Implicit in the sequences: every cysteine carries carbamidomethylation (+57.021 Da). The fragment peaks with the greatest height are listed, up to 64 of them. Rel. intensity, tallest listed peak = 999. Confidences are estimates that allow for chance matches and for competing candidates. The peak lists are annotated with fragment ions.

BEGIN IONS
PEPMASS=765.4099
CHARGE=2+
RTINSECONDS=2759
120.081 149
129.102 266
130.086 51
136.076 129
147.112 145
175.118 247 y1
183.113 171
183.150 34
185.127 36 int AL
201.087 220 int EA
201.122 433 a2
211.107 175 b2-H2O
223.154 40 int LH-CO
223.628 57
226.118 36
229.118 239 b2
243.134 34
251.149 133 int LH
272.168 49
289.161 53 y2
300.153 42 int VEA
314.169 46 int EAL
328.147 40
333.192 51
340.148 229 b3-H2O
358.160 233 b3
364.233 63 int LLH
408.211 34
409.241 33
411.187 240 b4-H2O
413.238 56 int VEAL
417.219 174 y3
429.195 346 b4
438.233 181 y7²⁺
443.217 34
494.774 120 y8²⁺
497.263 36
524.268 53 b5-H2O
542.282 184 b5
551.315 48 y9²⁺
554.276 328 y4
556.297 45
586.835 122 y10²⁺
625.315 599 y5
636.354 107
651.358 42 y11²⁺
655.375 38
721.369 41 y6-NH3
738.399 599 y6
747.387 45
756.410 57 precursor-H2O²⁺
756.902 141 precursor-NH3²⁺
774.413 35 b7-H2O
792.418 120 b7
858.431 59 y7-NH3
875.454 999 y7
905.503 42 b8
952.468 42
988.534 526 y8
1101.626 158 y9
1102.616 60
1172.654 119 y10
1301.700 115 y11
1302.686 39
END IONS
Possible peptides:
#1 EVEALLHLAHQNR, probability 0.99
Mass error: -3.8 ppm | Share of listed intensity explained: 82% | Bonds covered: 11 of 12

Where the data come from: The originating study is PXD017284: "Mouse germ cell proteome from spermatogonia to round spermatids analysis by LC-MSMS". This sample is of Mus musculus origin. The proteins were cleaved with trypsin. Fragmentation was carried out by HCD, with Q Exactive HF as the instrument.